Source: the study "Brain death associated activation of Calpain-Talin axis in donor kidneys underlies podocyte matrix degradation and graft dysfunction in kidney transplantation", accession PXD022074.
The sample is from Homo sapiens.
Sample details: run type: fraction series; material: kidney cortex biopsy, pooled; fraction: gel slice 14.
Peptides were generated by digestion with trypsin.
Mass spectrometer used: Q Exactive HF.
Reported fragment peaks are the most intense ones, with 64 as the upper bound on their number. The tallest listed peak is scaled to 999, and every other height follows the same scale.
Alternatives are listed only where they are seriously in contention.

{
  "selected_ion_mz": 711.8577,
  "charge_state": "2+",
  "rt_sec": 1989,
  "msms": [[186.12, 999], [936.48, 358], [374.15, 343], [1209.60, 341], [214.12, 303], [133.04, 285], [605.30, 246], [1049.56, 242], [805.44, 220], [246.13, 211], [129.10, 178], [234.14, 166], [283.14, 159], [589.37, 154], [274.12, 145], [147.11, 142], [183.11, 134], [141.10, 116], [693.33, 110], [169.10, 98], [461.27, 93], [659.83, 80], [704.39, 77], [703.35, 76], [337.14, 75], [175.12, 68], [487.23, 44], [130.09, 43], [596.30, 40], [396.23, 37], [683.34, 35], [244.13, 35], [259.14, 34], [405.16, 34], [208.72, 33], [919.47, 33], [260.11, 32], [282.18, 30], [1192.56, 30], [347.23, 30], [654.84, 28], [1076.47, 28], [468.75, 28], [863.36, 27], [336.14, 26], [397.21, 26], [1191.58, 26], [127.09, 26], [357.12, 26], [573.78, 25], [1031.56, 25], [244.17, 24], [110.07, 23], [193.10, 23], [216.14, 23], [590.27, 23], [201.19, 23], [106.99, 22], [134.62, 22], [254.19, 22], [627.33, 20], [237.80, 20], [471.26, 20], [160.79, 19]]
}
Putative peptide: NVC(cam)LMTDKNLSK
Probability correct: 0.99
Runners-up: none in contention
Modifications: carbamidomethylation on C3
Molecular formula: C58H103N17O20S2
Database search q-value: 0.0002
Source protein: Hydroxyacid-oxoacid transhydrogenase, mitochondrial (ADHFE1, Q8IWW8)
Position in protein: 75-86
Taxon: Homo sapiens
Precursor neutral mass: 1421.701 Da
Order not shown by the fragments: none
Peaks accounted for: 186.12 (a(2)), 936.48 (y(8)), 374.15 (b(3)), 1209.60 (y(10)), 214.12 (b(2)), 133.04 (imm C(cam)), 605.30 (y(10)²⁺), 1049.56 (y(9)), 805.44 (y(7)), 246.13 (internal C(cam)L-CO), 129.10 (y(1)-H2O), 234.14 (y(2)), 589.37 (y(5)), 274.12 (internal C(cam)L), 147.11 (y(1)), 461.27 (y(4)), 704.39 (y(6)), 703.35 (precursor-NH3²⁺), 487.23 (b(4)), 130.09 (y(1)-NH3), 596.30 (y(10)-H2O²⁺), 244.13 (internal DK), 405.16 (internal C(cam)LM), 919.47 (y(8)-NH3), 260.11 (internal VC(cam)), 1192.56 (y(10)-NH3), 347.23 (y(3)), 654.84 (y(11)²⁺), 1076.47 (b(9)), 468.75 (y(8)²⁺), 1191.58 (y(10)-H2O), 357.12 (b(3)-NH3), 1031.56 (y(9)-H2O), 216.14 (y(2)-H2O)